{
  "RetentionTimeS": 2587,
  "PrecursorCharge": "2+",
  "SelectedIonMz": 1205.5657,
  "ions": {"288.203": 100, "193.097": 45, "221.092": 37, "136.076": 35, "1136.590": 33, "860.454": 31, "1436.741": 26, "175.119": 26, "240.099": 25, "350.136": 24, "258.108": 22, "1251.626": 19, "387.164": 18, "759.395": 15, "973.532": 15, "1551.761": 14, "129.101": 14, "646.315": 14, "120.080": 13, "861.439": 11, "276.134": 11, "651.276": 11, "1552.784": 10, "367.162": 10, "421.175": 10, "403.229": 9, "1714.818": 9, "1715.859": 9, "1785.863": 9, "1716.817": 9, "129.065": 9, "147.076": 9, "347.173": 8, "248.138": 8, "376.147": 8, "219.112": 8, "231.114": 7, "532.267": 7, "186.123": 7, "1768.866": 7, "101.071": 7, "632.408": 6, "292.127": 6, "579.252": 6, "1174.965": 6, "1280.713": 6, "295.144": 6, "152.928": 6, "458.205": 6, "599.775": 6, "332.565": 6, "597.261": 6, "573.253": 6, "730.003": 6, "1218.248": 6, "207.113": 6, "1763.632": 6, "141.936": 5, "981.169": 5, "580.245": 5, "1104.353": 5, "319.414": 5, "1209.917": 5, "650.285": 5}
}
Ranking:
- GYEQFAYDGKDYLTLNEDLR (confidence 99%)
PTMs: none
Calculated mass: 2409.1125 Da
Share of listed intensity explained: 69%
Order taken from the database: G1-Y2, Q4-F5, G9-K10
Peak labels: 101.071 (immonium Q) | 120.080 (immonium F) | 136.076 (immonium Y) | 175.119 (y1) | 186.123 (int. GK) | 193.097 (a2) | 219.112 (int. FA) | 221.092 (b2) | 240.099 (int. EQ-18) | 248.138 (int. QF-28) | 258.108 (int. EQ) | 276.134 (int. QF) | 288.203 (y2) | 347.173 (int. QFA) | 350.136 (b3) | 403.229 (y3) | 532.267 (y4) | 580.245 (b10^2) | 646.315 (y5) | 759.395 (y6) | 860.454 (y7) | 973.532 (y8) | 1136.590 (y9) | 1251.626 (y10) | 1436.741 (y12) | 1551.761 (y13) | 1714.818 (y14) | 1768.866 (y15-17) | 1785.863 (y15)

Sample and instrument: Experimental condition: run type: standard. Spectra were acquired by HCD fragmentation. These are synthetic peptides, not a digest.